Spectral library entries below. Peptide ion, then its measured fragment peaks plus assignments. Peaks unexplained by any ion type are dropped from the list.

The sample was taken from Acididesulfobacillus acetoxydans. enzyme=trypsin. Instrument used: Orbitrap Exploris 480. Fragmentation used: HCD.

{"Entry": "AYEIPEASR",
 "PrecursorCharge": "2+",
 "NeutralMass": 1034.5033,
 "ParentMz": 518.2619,
 "mz_values": [102.056, 136.077, 175.121, 207.114, 215.140, 227.104, 235.109, 243.136, 265.121, 280.146, 293.115, 298.142, 333.191, 336.156, 364.152, 385.175, 462.228, 509.258, 509.754, 541.273, 542.260, 559.287, 672.370, 783.406, 801.415],
 "intensity_values": [2, 39, 5, 47, 3, 2, 39, 2, 2, 10, 5, 2, 6, 1, 25, 3, 2, 3, 2, 3, 4, 100, 19, 4, 34],
 "annotation": ["Imm-E", "Imm-Y", "y1+", "a2+", "int EI-CO", "int PE", "b2+", "int EI", "int YE-CO", "y5++", "int YE", "int PEA", "y3+", "a3+", "b3+", "int PEAS", "y4+", "p-H2O++", "p-NH3++", "y5-H2O+", "y5-NH3+", "y5+", "y6+", "y7-H2O+", "y7+"]}
Estimated confidence: near certain

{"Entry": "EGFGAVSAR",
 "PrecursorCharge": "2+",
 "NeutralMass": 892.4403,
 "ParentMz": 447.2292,
 "mz_values": [101.072, 102.055, 120.081, 129.067, 129.114, 158.094, 159.077, 169.061, 175.120, 177.103, 187.073, 205.098, 216.634, 228.138, 229.133, 246.158, 315.184, 316.128, 316.167, 333.191, 354.200, 373.152, 373.708, 414.253, 432.258, 444.187, 503.296, 560.318, 707.387, 746.407, 764.414],
 "intensity_values": [2, 9, 89, 2, 1, 3, 4, 10, 13, 8, 11, 9, 2, 1, 3, 6, 2, 19, 4, 45, 3, 31, 1, 1, 56, 7, 36, 100, 15, 10, 12],
 "annotation": ["int GA-CO", "a1+", "Imm-F", "int GA", "Imm-R", "y1-NH3+", "a2+", "b2-H2O+", "y1+", "int GF-CO", "b2+", "int GF", "y4++", "int GAV", "y2-NH3+", "y2+", "y3-H2O+", "b3-H2O+", "y3-NH3+", "y3+", "y7++", "b4-H2O+", "y8-H2O++", "y4-H2O+", "y4+", "b5-H2O+", "y5+", "y6+", "y7+", "y8-H2O+", "y8+"]}
Estimated confidence: near certain